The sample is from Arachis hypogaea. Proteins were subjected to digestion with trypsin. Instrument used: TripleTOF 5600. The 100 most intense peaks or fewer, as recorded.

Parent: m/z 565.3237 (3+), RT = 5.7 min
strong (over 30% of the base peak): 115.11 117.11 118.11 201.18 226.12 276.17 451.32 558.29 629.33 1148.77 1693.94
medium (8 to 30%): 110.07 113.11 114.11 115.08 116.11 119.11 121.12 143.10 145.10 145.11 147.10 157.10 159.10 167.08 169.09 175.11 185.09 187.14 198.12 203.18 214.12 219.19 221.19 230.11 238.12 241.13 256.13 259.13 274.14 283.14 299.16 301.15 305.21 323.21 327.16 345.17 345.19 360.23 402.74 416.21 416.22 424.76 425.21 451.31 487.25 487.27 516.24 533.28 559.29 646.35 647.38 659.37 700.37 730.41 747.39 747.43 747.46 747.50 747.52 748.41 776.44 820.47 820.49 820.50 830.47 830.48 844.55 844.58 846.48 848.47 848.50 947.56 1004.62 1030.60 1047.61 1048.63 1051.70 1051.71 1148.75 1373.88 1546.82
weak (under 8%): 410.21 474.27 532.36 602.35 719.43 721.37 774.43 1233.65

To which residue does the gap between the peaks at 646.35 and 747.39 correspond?
Subtraction gives 101.04, which matches the residue mass of threonine (T) (101.05).

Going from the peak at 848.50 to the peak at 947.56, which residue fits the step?
Measured gap 99.06 versus residue mass 99.07: a match to valine (V).

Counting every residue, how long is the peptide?
It has 13 residues.

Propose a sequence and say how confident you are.
[iTRAQ8plex]-RASGATVTIQETR, probability 0.99

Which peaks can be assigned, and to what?
m/z 1693.94: precursor
m/z 629.33: y5-17
m/z 276.17: y2
m/z 118.11: reporter ion
m/z 115.11: reporter ion
m/z 117.11: reporter ion
m/z 116.11: reporter ion
m/z 113.11: reporter ion
m/z 114.11: reporter ion
m/z 533.28: y4
m/z 119.11: reporter ion
m/z 848.50: b6
m/z 121.12: reporter ion
m/z 646.35: y5
m/z 747.39: y6
m/z 947.56: b7
m/z 747.43: b5
m/z 730.41: b5-17
m/z 1030.60: b8-18
m/z 659.37: b4-17
m/z 424.76: b6(2+)
m/z 516.24: y4-17
m/z 830.48: b6-18
m/z 846.48: y7
m/z 1233.65: y12
m/z 532.36: b2
m/z 602.35: b3-17

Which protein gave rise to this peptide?
K Homology domain-containing protein (Ahy_A06g027533, A0A445CP08), residues 405 to 417; number of other genes with the same peptide: 1.

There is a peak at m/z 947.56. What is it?
m/z 947.56 is assigned as b7, that is, the first 7 residues (RASGATV), charge 1+.

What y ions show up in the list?
y2, y4, y5, y6, y7 and y12.